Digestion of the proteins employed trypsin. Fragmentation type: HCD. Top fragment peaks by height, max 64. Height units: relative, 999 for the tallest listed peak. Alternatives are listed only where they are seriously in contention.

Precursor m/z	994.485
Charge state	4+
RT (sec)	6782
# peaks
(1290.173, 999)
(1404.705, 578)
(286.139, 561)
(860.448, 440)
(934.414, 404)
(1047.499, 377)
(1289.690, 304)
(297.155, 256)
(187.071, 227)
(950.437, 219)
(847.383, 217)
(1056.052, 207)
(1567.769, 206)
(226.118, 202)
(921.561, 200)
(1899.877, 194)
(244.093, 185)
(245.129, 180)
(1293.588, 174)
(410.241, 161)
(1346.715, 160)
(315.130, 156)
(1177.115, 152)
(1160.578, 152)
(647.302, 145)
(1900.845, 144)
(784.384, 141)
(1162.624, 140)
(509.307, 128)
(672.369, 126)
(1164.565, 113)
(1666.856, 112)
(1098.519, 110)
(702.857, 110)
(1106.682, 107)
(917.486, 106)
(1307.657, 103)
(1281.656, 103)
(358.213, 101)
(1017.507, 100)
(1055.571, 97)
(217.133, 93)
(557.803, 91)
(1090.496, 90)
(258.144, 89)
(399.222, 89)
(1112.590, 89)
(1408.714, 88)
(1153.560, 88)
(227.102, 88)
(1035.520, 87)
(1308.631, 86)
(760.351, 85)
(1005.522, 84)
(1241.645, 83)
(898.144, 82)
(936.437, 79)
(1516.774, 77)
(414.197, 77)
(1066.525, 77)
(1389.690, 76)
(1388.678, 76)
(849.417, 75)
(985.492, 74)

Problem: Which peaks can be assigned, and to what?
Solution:
* 217.133 = int. PF-CO
* 226.118 = int. PQ
* 244.093 = b2
* 245.129 = int. PF
* 297.155 = int. PQA
* 315.130 = b3
* 358.213 = int. PFI
* 410.241 = int. PQAI
* 414.197 = b4
* 509.307 = int. PQAIV
* 647.302 = b12^2
* 672.369 = int. PQAIVY
* 702.857 = y12^2
* 760.351 = y6
* 784.384 = y13^2
* 847.383 = y7
* 849.417 = b8
* 934.414 = y8
* 950.437 = b17^2
* 1017.507 = b10-H2O
* 1035.520 = b10
* 1047.499 = y9
* 1098.519 = b20^2
* 1160.578 = y10
* 1164.565 = b11
* 1293.588 = b12
* 1307.657 = y11
* 1388.678 = b13-H2O
* 1389.690 = b13-H2O iso1
* 1404.705 = y12
* 1567.769 = y13
* 1666.856 = y14
* 1899.877 = b17

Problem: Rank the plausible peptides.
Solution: {"DQAVAVQHSVEEITDNYPQAIVYPFIISSESYSFK": "confident"}

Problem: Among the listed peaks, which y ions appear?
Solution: y6, y7, y8, y9, y10, y11, y12, y13 and y14.